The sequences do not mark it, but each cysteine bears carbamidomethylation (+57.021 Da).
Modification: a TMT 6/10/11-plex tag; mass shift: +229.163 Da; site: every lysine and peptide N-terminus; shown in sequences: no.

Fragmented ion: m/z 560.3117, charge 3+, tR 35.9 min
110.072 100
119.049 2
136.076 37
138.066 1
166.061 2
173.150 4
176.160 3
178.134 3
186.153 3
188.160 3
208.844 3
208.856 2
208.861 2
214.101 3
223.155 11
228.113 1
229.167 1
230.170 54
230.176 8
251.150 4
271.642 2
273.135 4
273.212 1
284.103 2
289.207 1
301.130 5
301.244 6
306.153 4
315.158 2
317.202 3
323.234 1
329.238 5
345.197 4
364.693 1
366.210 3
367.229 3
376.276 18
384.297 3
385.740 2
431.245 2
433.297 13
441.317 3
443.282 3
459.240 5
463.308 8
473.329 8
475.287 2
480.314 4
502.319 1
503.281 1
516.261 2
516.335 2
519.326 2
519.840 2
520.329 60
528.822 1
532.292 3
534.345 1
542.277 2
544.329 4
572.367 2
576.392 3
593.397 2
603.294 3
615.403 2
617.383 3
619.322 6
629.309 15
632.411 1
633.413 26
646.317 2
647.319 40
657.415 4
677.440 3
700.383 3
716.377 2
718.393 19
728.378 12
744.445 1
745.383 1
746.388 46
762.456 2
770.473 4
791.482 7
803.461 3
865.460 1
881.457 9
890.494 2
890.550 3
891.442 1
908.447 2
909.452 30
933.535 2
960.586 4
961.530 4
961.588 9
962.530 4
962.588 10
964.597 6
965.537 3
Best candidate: DNTSVYHISGK, 99%
Modifications: only the fixed ones
Calculated monoisotopic mass: 1677.9092 Da
Explained intensity: 72%
Source protein: Structural maintenance of chromosomes protein 4 (SMC4, Q9NTJ3)
Residues: 192-202
Protein's organism: Homo sapiens
Measured neutral mass: 1677.913 Da
Stretches of unproven order: T3-S4
Fragment assignments:
110.072: imm H
136.076: imm Y
223.155: int(HI-CO)
230.170: tag ion
251.150: int(HI)
273.135: int(YH-CO)
301.130: int(YH)
317.202: a1
345.197: b1
376.276: y1
385.740: y5++
431.245: a2
433.297: y2
459.240: b2
502.319: y3-H2O
520.329: y3
532.292: a3
542.277: b3-H2O
615.403: y4-H2O
619.322: a4
629.309: b4-H2O
633.413: y4
647.319: b4
718.393: a5
728.378: b5-H2O
746.388: b5
770.473: y5
881.457: a6
891.442: b6-H2O
909.452: b6
933.535: y6

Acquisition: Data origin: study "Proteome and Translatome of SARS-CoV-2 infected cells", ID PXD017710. Sample: Homo sapiens. Recorded for this sample: run type: fraction series; material: cells; fraction: 7. Proteolysis: trypsin. Instrument used: Q Exactive HF. Fragmentation used: HCD.